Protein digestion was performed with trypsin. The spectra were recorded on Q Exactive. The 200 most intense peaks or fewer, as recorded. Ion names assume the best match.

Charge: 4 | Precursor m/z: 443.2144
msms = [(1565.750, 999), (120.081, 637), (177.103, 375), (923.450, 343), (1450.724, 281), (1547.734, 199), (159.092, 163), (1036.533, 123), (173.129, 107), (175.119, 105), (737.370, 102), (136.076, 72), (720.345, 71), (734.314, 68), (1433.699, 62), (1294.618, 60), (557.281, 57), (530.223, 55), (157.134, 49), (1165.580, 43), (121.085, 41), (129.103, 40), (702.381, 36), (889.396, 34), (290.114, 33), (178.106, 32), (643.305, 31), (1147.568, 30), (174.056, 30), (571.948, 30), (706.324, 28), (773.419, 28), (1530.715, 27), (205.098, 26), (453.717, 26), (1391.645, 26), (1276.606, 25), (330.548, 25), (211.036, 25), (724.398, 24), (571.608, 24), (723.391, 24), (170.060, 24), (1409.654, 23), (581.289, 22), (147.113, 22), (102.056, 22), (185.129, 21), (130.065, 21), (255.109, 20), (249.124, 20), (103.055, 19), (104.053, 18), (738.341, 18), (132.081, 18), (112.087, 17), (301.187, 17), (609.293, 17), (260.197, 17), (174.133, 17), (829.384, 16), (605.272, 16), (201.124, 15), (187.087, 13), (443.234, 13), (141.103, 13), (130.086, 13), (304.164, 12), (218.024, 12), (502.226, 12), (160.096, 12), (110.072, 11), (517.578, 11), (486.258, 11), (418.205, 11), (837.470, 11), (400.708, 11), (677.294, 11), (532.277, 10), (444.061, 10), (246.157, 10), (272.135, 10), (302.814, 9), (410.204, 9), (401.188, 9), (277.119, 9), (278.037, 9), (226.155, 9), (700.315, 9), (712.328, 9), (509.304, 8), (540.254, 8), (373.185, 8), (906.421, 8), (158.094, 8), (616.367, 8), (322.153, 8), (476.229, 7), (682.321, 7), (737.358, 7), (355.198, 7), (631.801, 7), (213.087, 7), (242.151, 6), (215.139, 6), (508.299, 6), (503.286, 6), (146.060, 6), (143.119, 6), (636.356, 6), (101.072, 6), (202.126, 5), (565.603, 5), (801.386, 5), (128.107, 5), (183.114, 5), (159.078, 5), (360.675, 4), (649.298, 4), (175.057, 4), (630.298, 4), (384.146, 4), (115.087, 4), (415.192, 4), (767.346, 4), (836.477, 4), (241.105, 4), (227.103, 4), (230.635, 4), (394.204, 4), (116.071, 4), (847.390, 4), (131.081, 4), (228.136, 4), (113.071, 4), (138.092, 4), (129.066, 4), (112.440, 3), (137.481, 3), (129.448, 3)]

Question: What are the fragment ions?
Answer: 102.056 = immonium E; 112.087 = immonium R-NH3; 120.081 = immonium F; 121.085 = immonium F isotope; 136.076 = immonium Y; 158.094 = y_1-NH3; 159.092 = immonium W; 160.096 = immonium W isotope; 175.119 = y_1; 177.103 = a_2; 178.106 = a_2 isotope; 187.087 = b_2-H2O; 205.098 = b_2; 230.635 = y_3++; 272.135 = int. DR; 304.164 = y_2; 360.675 = y_5-NH3++; 415.192 = b_7-H2O++; 453.717 = y_6-NH3++; 476.229 = b_4; 530.223 = int. DREE; 557.281 = y_4-NH3; 571.608 = y_12+++; 605.272 = b_5; 720.345 = y_5-NH3; 734.314 = b_6; 737.370 = y_5; 829.384 = b_7-H2O; 847.390 = b_7; 906.421 = y_6-NH3; 923.450 = y_6; 1036.533 = y_7; 1147.568 = y_8-H2O; 1165.580 = y_8; 1276.606 = y_9-H2O; 1294.618 = y_9; 1433.699 = y_10-NH3; 1450.724 = y_10; 1547.734 = y_11-H2O; 1565.750 = y_11

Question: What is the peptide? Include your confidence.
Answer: GFDREEIWYNRER
Estimated probability: 99%

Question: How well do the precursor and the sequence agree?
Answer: Compared with the calculated m/z (443.2143), the error amounts to +0.2 ppm.